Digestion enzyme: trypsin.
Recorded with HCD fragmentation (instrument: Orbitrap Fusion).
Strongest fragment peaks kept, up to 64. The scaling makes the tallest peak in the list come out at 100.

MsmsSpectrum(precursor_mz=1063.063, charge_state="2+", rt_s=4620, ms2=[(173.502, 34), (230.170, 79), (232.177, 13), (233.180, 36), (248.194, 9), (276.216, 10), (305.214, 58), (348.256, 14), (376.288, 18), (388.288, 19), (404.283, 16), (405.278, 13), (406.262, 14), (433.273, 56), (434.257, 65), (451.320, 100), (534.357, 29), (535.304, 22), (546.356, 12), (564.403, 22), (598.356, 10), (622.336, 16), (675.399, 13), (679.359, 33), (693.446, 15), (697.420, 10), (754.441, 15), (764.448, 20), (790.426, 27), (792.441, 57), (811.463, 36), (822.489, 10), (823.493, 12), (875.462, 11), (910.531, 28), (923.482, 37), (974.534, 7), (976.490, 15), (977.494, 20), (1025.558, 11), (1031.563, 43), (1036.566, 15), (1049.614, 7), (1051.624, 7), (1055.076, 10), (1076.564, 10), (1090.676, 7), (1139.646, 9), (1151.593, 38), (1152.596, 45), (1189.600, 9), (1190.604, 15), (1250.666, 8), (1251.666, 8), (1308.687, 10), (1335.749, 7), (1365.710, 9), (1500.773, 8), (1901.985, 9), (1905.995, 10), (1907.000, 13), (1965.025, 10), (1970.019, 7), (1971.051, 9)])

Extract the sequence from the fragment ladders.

The precursor at m/z 1063.063 with charge 2+ has a neutral mass of 2124.111 Da.

The y-ion series, read from the C-terminus, with a start of 19.018 (water plus a proton):
y1 451.320: +432.302 = K(+304.21)
y2 598.356: +147.036 = M(+15.99)
y 875.462: +277.106 = possibly N + Y
y 974.534: +99.072 = V
MH+ exceeds the last y ion by 1150.58, corresponding to an open gap

b series (read from the N-terminus; start 1.007, a proton):
b1 434.257: +433.250 = E with the terminal +304.21
b2 535.304: +101.047 = T
b3 622.336: +87.032 = S
b4 679.359: +57.023 = G
b5 792.441: +113.082 = L/I
b6 923.482: +131.041 = M
b7 1036.566: +113.084 = L/I
b8 1151.593: +115.027 = D
b9 1250.666: +99.073 = V

So far the sequence reads (+304.21)-ETSGLMLDV[gap 277.106]M(+15.99)K(+304.21), with masses in place of the unread parts. Each L may be isoleucine.

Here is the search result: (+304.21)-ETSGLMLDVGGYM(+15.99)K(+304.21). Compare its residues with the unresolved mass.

277.106 = GGY (calculated 277.106)
The peptide's calculated mass is 2124.109 Da.

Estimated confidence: 99%
Marked peaks:
305.214  cleaved tag
406.262  a1
434.257  b1
451.320  y1
534.357  y2-CH4SO
535.304  b2
598.356  y2
622.336  b3
679.359  b4
697.420  y3-CH4SO
754.441  y4-CH4SO
764.448  a5
792.441  b5
811.463  y5-CH4SO
875.462  y5
910.531  y6-CH4SO
923.482  b6
974.534  y6
1025.558  y7-CH4SO
1036.566  b7
1151.593  b8
1152.596  b8 13C
1250.666  b9
1251.666  b9 13C